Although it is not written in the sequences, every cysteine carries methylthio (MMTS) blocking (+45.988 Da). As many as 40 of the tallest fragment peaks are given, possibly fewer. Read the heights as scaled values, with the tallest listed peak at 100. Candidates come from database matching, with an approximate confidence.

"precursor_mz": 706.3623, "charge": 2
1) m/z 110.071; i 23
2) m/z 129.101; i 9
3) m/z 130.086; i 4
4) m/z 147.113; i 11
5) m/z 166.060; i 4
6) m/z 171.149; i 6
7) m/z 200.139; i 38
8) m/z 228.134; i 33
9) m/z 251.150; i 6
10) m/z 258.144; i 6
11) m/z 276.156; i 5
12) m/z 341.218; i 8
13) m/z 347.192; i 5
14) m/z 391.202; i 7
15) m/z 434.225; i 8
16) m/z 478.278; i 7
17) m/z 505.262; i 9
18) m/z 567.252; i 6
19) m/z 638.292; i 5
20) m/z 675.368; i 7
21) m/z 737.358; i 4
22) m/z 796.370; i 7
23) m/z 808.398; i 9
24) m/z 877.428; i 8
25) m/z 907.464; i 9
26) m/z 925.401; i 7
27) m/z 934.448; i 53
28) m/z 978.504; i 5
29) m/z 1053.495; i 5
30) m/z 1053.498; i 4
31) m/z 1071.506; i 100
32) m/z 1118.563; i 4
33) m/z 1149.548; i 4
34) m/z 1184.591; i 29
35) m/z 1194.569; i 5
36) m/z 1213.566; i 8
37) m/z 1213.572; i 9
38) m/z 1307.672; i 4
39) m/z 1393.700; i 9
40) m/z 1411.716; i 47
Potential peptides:
* NIIHGSDAVASAEK (fair, 75%)
* NLIHGSDAVASAEK (speculative, 20%)
These differ only by I and L, which have the same mass.
Annotation (top candidate):
1) m/z 110.071; i 23; id imm. H
2) m/z 129.101; i 9; id y1-H2O
3) m/z 130.086; i 4; id y1-NH3
4) m/z 147.113; i 11; id y1
5) m/z 166.060; i 4; id unknown
6) m/z 171.149; i 6; id unknown
7) m/z 200.139; i 38; id a2
8) m/z 228.134; i 33; id b2
9) m/z 251.150; i 6; id int(IH)
10) m/z 258.144; i 6; id y2-H2O
11) m/z 276.156; i 5; id y2
12) m/z 341.218; i 8; id b3
13) m/z 347.192; i 5; id y3
14) m/z 391.202; i 7; id unknown
15) m/z 434.225; i 8; id y4
16) m/z 478.278; i 7; id b4
17) m/z 505.262; i 9; id y5
18) m/z 567.252; i 6; id unknown
19) m/z 638.292; i 5; id unknown
20) m/z 675.368; i 7; id y7
21) m/z 737.358; i 4; id b7
22) m/z 796.370; i 7; id unknown
23) m/z 808.398; i 9; id b8
24) m/z 877.428; i 8; id y9
25) m/z 907.464; i 9; id b9
26) m/z 925.401; i 7; id unknown
27) m/z 934.448; i 53; id y10
28) m/z 978.504; i 5; id b10
29) m/z 1053.495; i 5; id y11-H2O
30) m/z 1053.498; i 4; id unknown
31) m/z 1071.506; i 100; id y11
32) m/z 1118.563; i 4; id b12-H2O
33) m/z 1149.548; i 4; id unknown
34) m/z 1184.591; i 29; id y12
35) m/z 1194.569; i 5; id unknown
36) m/z 1213.566; i 8; id unknown
37) m/z 1213.572; i 9; id unknown
38) m/z 1307.672; i 4; id unknown
39) m/z 1393.700; i 9; id unknown
40) m/z 1411.716; i 47; id parent

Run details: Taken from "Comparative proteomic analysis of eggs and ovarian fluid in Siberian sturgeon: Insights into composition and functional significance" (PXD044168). Species of origin: Acipenser baerii. The enzyme used for digestion was trypsin. Acquired on Orbitrap Exploris 480.